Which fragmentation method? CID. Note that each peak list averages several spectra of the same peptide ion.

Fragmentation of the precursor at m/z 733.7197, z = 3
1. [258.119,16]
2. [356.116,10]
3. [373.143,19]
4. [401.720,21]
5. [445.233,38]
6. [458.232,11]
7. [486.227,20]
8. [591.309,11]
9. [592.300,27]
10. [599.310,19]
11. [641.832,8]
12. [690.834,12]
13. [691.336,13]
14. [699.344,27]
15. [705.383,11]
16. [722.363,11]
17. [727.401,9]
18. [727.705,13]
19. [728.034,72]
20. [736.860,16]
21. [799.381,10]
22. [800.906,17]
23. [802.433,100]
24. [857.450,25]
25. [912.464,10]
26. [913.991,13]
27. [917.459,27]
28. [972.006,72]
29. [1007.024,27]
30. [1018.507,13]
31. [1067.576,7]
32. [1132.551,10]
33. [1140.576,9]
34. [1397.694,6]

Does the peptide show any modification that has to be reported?
No, none.

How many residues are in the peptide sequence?
Number of residues: 20.

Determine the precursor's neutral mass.
M = (m/z − 1.00728) × 3 = 2198.137 Da.

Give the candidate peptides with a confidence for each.
WADIIKPGSVNTDPIFPSNK (99%)

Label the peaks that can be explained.
y4 = 445.233, y5 = 592.300, y6 = 705.383, y7 = 802.433, y7 2+ = 401.720, y8 = 917.459, y9 = 1018.507, y10 = 1132.551, y14 2+ = 736.860, y15 2+ = 800.906, y16 2+ = 857.450, y17 2+ = 913.991, y19 2+ = 1007.024, b2 = 258.119, b3 = 373.143, b4 = 486.227, b5 = 599.310, b6 = 727.401, b10 = 1067.576, b11 2+ = 591.309, b12 2+ = 641.832, b13 = 1397.694, b13 2+ = 699.344, b13-NH3 2+ = 690.834, a4 = 458.232, parent-H2O 3+ = 727.705, parent-NH3 3+ = 728.034, b13-NH3 2+ isotope = 691.336

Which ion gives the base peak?
Peak at m/z 802.433, assigned y7: the last 7 residues (PIFPSNK), charge 1+.

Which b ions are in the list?
b2, b3, b4, b5, b6, b10, b11, b12 and b13.

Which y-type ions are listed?
y4, y5, y6, y7, y8, y9, y10, y14, y15, y16, y17 and y19.

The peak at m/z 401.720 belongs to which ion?
The peak at m/z 401.720 is the ion y7 2+, which here means the last 7 residues (PIFPSNK), charge 2+.